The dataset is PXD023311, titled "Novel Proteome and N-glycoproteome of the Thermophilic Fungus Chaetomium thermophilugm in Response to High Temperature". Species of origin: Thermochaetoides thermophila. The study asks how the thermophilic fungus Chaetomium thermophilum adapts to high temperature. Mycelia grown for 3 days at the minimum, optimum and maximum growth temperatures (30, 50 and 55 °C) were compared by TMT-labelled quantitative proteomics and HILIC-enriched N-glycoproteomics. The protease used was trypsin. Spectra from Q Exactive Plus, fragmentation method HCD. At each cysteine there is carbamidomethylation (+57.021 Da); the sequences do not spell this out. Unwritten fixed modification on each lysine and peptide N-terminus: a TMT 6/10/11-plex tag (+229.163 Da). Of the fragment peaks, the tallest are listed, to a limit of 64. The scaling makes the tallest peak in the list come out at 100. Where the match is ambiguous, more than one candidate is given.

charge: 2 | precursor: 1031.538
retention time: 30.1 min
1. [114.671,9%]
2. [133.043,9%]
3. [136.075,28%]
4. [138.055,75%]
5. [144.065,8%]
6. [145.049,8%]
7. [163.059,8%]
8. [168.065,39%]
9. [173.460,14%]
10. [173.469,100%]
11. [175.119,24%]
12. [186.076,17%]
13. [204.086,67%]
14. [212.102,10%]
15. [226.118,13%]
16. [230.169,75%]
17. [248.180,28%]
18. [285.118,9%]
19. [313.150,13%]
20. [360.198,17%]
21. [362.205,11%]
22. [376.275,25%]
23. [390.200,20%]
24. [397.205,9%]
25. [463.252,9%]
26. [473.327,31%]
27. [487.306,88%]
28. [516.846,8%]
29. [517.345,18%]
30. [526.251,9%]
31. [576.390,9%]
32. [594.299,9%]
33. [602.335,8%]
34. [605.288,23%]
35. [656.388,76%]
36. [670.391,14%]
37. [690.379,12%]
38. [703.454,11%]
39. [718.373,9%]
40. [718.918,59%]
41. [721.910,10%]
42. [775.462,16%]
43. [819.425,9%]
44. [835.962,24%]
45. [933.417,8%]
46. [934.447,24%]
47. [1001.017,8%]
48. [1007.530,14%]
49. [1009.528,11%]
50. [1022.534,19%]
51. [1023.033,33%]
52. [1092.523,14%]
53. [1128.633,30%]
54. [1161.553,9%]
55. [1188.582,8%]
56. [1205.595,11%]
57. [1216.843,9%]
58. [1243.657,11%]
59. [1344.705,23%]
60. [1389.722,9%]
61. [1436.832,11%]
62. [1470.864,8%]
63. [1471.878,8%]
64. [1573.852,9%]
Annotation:
m/z 175.119: y1 +R
m/z 360.198: y3 +AN
m/z 1128.633: y11
m/z 1243.657: y12 +D
m/z 1344.705: y13 +T
m/z 390.200: b1 +C
m/z 605.288: b3 +TN
m/z 718.373: b4 +I
m/z 819.425: b5 +T
m/z 934.447: b6 +D
m/z 1092.523: b8 +AS
m/z 1205.595: b9 +I
m/z 1389.722: b11 +IA
m/z 1573.852: b13 +LA
m/z 1188.582: b9-NH3
m/z 362.205: a1
m/z 463.252: a2
m/z 690.379: a4
m/z 1022.534: p-H2O++
m/z 1023.033: p-NH3++
m/z 133.043: Imm-C(cam)
m/z 230.169: whole tag
Assignment: CTNITDASIIALAEANR
ID confidence: 0.99
Modifications: only the fixed ones; Chemical formula: C83[13C]4H149N24[15N]O30S; Theoretical neutral mass: 2061.0727 Da; Explained intensity: 30%; Bond coverage: 11 of 16; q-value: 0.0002; Protein: Uncharacterized protein (CTHT_0068880, G0SH65); Organism: Chaetomium thermophilum; Measured neutral mass: 2061.061 Da; Order taken from the database: T2-N3, A7-S8, I10-A11, L12-A13, A15-N16